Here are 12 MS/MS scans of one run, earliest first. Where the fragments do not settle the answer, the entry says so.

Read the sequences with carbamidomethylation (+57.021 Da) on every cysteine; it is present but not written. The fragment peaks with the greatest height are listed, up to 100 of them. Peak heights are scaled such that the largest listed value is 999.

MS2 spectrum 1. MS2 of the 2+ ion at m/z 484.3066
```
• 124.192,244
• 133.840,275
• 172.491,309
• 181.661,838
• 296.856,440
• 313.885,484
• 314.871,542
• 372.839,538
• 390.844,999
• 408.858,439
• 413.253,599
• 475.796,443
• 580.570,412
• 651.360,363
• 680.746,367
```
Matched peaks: none made
Match: none found

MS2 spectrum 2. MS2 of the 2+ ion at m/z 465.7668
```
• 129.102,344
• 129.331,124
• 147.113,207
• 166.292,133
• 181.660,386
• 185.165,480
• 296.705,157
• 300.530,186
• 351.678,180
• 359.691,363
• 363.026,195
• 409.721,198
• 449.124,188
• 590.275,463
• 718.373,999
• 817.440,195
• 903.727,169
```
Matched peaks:
y1-H2O: 129.102
y1: 147.113
a2: 185.165
y6(2+): 359.691
y5: 590.275
y6: 718.373
y7: 817.440
Match: IVKEQADK [90%]

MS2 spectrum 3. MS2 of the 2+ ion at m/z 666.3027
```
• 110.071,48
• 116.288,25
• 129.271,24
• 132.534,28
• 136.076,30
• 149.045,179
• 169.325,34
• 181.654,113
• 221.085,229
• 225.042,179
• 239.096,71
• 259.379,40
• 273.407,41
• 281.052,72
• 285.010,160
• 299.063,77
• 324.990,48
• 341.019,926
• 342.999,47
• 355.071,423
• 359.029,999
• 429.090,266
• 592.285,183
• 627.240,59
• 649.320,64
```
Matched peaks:
Imm-H: 110.071
y6: 592.285
b6: 627.240
Match: GESEHSIPAGPHN [60%]

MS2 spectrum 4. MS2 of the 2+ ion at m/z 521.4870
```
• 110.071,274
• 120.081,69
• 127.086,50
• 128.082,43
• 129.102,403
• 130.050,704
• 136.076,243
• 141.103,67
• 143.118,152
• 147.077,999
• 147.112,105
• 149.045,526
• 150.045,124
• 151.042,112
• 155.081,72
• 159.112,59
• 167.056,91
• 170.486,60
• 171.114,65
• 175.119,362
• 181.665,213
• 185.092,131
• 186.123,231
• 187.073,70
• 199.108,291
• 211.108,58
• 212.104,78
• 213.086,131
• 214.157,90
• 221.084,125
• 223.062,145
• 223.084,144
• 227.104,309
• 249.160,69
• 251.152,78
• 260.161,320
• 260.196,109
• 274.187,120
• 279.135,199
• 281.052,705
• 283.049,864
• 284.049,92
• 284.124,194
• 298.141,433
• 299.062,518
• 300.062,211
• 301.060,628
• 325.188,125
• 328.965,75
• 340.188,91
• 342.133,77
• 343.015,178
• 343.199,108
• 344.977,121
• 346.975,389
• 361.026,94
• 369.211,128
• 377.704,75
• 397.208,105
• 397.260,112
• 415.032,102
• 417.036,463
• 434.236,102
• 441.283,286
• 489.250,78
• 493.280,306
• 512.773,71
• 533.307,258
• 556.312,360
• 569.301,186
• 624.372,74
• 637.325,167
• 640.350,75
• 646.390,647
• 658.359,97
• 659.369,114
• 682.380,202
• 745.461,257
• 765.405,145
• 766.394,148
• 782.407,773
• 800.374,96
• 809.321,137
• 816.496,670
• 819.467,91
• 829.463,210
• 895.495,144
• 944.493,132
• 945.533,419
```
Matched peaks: none made
Match: no peptide assigned
Part of the spectrum fits: PEAVIVSTAR, charge 2, m/z 521.80; its peaks: y1 175.119, b2 227.104, b3 298.141, b4 397.208, y4 434.236, y5 533.307, y6 646.390, y7 745.461, y8 816.496, y9 945.533

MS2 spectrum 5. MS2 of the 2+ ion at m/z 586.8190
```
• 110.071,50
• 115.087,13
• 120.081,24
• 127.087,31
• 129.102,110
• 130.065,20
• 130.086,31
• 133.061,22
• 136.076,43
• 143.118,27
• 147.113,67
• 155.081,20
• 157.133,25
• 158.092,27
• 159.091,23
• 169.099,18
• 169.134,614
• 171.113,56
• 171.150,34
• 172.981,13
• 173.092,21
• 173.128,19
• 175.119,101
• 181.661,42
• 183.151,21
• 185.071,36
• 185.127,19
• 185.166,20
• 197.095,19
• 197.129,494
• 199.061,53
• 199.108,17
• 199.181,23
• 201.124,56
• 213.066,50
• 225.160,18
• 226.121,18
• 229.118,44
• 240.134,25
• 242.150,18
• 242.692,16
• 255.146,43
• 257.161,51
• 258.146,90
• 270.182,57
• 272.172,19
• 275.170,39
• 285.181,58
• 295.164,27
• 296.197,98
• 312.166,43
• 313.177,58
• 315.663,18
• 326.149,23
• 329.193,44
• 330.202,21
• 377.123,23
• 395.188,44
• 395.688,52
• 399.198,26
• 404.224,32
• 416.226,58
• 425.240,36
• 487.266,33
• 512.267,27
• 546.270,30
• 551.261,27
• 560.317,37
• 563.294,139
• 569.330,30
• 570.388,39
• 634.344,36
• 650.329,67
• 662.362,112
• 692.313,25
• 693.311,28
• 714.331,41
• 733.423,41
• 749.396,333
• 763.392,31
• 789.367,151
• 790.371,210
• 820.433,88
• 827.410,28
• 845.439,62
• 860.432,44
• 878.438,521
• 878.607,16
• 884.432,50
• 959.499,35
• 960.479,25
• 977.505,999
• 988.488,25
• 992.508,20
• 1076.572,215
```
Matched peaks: none made
Match: no reliable match

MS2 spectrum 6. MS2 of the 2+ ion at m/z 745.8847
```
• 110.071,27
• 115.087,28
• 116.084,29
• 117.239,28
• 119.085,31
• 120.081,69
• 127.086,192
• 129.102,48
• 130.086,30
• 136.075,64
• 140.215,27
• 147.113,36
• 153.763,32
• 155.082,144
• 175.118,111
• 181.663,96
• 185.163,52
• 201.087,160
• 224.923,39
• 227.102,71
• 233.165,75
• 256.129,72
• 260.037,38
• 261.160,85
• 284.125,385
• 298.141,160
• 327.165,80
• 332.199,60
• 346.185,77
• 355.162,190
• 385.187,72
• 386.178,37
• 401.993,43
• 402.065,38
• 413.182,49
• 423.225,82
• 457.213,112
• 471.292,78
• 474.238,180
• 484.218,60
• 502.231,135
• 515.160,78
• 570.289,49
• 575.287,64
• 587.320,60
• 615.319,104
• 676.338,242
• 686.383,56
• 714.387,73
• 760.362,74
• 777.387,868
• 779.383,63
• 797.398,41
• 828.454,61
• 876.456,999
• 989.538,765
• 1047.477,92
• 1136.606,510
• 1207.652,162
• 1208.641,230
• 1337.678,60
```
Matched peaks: none made
Match: unassigned

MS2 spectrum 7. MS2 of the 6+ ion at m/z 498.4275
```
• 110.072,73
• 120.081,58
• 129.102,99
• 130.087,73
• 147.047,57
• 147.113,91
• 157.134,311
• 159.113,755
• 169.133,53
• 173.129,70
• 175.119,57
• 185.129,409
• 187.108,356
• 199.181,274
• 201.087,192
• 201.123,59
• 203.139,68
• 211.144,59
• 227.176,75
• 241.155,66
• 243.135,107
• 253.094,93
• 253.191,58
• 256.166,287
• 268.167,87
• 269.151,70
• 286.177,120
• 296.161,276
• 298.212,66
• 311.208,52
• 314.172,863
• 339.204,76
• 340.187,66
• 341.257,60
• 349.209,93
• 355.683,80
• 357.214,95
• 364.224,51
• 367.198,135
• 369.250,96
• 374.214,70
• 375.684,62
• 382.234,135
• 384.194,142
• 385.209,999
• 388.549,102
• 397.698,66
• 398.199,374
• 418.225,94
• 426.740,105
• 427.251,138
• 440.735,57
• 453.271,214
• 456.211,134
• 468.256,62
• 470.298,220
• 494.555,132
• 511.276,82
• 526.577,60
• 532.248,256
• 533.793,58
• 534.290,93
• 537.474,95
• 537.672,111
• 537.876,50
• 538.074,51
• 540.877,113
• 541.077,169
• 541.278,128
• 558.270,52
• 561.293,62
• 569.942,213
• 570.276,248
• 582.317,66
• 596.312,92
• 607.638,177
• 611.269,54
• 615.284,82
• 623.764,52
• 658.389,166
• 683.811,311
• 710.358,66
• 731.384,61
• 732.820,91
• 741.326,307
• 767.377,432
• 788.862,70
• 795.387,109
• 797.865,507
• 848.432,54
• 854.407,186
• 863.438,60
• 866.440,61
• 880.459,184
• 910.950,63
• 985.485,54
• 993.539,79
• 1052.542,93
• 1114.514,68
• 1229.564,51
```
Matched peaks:
Imm-H: 110.072
y1-H2O: 129.102
y1-NH3: 130.087
y1: 147.113
a2: 159.113
b2: 187.108
b3-H2O: 268.167
b3: 286.177
y3: 349.209
y11(3+): 456.211
int. PVRD: 468.256
y12(3+): 494.555
y13(3+): 532.248
y5: 561.293
y14(3+): 569.942
y14(3+) 13C: 570.276
int. PVRDQ: 596.312
y15(3+): 607.638
y10(2+): 615.284
y11(2+): 683.811
int. PVRDQN: 710.358
y12-NH3(2+): 732.820
y12(2+): 741.326
y13-H2O(2+): 788.862
y13(2+): 797.865
y7: 848.432
y14(2+): 854.407
y15(2+): 910.950
y8: 985.485
b10: 1052.542
y10: 1229.564
Match: SVVPVRDQNGLLILDHDEHMRPDTTK [99%]

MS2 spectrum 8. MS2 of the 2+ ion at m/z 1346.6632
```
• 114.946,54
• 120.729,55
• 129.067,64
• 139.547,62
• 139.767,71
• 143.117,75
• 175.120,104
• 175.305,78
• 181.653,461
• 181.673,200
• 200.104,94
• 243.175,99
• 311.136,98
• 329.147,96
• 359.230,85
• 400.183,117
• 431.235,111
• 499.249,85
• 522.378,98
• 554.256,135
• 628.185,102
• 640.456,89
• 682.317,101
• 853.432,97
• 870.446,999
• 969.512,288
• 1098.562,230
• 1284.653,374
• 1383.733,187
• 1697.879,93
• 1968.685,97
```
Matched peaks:
b2: 129.067
y1: 175.120
b3: 200.104
y4: 431.235
b6: 499.249
int. PAAAEN: 554.256
y9-NH3: 853.432
y9: 870.446
y10: 969.512
y11: 1098.562
y13: 1284.653
y14: 1383.733
Match: AGAVEAEPAAGAGEQVSVEVPAAAENAAR [90%]

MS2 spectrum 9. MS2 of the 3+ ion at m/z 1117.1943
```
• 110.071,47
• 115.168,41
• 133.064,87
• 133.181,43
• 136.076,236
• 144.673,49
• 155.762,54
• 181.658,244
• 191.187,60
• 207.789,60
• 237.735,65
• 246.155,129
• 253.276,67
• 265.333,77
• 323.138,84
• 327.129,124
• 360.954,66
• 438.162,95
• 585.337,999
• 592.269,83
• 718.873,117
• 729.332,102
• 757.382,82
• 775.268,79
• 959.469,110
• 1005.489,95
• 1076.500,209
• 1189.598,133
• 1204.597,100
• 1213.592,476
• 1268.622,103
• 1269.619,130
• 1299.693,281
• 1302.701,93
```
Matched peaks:
Imm-H: 110.071
Imm-Y: 136.076
y2: 246.155
y5: 585.337
b6: 592.269
y14(2+): 718.873
y7: 757.382
y23-H2O(2+): 1204.597
y23(2+): 1213.592
y24-H2O(2+): 1268.622
y13: 1299.693
Match: AAYTNAGM(ox)QPSEVDYVEAHGTGTLLGDPIEAR [60%]

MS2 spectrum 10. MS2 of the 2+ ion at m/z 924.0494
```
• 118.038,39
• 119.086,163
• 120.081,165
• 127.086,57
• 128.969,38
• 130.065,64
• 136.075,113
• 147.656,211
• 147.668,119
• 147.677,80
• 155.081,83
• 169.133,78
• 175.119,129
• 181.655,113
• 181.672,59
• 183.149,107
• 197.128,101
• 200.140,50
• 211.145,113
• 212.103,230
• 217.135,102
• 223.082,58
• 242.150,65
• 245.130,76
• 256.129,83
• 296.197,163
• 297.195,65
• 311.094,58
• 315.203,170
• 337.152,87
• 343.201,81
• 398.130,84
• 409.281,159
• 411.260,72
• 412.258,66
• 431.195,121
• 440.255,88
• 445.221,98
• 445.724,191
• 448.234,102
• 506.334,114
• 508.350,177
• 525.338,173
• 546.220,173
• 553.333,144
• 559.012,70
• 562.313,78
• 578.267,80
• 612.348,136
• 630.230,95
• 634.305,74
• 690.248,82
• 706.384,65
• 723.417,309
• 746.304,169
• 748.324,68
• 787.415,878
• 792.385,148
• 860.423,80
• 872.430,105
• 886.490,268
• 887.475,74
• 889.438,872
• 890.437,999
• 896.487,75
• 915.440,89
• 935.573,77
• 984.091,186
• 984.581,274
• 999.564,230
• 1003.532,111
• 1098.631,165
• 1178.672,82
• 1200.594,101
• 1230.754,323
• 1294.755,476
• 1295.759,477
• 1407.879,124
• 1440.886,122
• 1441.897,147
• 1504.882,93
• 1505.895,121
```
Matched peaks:
b2-H2O: 155.081
y1: 175.119
b3-H2O: 212.103
int. PVV: 296.197
a4: 315.203
b4: 343.201
int. LPVV: 409.281
a5: 412.258
b5: 440.255
int. PLPVV: 506.334
int. PVVLV: 508.350
a6: 525.338
b6: 553.333
y7-CH4SO: 723.417
y7: 787.415
y8: 886.490
y9-CH4SO: 935.573
y9: 999.564
y10: 1098.631
y12-CH4SO: 1230.754
y12: 1294.755
y12 13C: 1295.759
y14-CH4SO: 1440.886
y14-CH4SO 13C: 1441.897
y14: 1504.882
y14 13C: 1505.895
Match: ATGLPLPVVLVPPM(ox)ALSR [90%]

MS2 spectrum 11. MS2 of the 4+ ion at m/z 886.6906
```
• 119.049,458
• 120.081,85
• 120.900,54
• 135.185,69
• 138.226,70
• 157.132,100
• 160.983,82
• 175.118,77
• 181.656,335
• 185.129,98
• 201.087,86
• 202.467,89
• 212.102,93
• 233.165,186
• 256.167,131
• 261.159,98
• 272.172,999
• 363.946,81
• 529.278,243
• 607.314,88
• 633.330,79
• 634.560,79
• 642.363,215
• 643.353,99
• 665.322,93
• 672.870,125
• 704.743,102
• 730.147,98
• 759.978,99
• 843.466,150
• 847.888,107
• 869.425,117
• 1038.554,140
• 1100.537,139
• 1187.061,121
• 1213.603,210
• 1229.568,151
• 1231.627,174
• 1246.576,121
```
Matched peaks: none made
Match: none found

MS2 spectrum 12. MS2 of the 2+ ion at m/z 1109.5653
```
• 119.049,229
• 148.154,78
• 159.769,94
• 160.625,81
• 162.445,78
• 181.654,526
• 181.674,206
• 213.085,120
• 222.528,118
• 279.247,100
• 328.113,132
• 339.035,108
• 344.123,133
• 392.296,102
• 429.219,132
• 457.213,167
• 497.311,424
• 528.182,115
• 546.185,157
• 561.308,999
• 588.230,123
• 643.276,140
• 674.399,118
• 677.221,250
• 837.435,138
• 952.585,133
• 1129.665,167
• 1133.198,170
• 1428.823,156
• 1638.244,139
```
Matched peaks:
int. DPD: 328.113
int. PDMI: 457.213
y5-CH4SO: 497.311
b5-H2O: 528.182
b5: 546.185
y5: 561.308
int. PDMIEG: 643.276
y6: 674.399
b6: 677.221
y10-CH4SO: 952.585
y11: 1129.665
y14: 1428.823
Match: MSDPDMIEGIIAAVTIPVM(ox)AK [90%]

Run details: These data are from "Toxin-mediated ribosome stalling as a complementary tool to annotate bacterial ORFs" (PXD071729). Taxon: Mycobacterium tuberculosis H37Rv. The study uses induction of the ribosome-stalling toxin VapC4 in Mycobacterium tuberculosis to find newly synthesized proteins and help annotate open reading frames. A vapC4 expression plasmid was induced (or not) with anhydrotetracycline in a parental strain and a vapBC4 deletion strain, and nascent proteins were labelled and enriched. Protease: trypsin. Mass spectrometer: Orbitrap Eclipse.